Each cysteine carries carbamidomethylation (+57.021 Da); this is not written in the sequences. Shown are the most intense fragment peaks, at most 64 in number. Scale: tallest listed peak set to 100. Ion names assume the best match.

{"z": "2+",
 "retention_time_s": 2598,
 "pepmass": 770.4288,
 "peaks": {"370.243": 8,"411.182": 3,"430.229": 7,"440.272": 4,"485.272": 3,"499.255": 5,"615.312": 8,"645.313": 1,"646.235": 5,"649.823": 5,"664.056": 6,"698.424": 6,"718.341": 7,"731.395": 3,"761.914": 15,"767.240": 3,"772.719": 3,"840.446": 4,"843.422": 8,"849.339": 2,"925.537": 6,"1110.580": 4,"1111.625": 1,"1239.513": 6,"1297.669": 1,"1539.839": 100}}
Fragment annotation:
y4: 430.229
y6: 615.312
y8: 843.422
b4: 370.243
b5: 485.272
b9: 925.537
precursor-NH3 2+: 761.914
precursor: 1539.839
Candidate peptides:
  LKAGDVLEVGQPEGK [90%]
Theoretical neutral mass: 1538.8304 Da
Precursor mass error: +8.2 ppm
Matched intensity: 69%
Backbone bonds with an ion: 5 of 14
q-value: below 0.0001
Precursor neutral mass: 1538.843 Da
Stretches of unproven order: L1-G4, V6-L7, E8-V9, G10-Q11, P12-K15

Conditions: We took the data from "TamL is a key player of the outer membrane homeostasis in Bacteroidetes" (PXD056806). Taxon: Flavobacterium johnsoniae. Experimental condition: medium: CYE medium. The digestion used trypsin. Tandem mass spectra were obtained on timsTOF Pro.